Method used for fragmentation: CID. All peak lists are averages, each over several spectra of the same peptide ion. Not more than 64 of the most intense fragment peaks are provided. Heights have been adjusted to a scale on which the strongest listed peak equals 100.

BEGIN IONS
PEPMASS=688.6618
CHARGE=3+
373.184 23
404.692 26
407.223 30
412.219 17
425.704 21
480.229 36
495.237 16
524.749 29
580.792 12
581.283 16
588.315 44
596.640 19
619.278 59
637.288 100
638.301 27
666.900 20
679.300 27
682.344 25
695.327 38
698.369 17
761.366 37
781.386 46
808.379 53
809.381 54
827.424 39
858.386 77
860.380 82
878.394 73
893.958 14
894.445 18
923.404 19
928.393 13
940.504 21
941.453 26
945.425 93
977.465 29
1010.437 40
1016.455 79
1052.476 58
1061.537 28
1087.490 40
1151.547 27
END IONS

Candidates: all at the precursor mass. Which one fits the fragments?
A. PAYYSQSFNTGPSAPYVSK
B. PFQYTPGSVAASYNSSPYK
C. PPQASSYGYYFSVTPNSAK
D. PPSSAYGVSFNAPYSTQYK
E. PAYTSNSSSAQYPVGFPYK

Best fit: B

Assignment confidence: high, 99%
Fragment ions: 373.184 = b3 | 407.223 = y3 | 412.219 = internal PGSVA | 581.283 = y5 | 619.278 = b5-H2O | 637.288 = b5 | 638.301 = b5 iso1 | 695.327 = y6 | 858.386 = y7 | 860.380 = b8-H2O | 878.394 = b8 | 928.393 = y8-NH3 | 945.425 = y8 | 977.465 = b9 | 1016.455 = y9 | 1087.490 = y10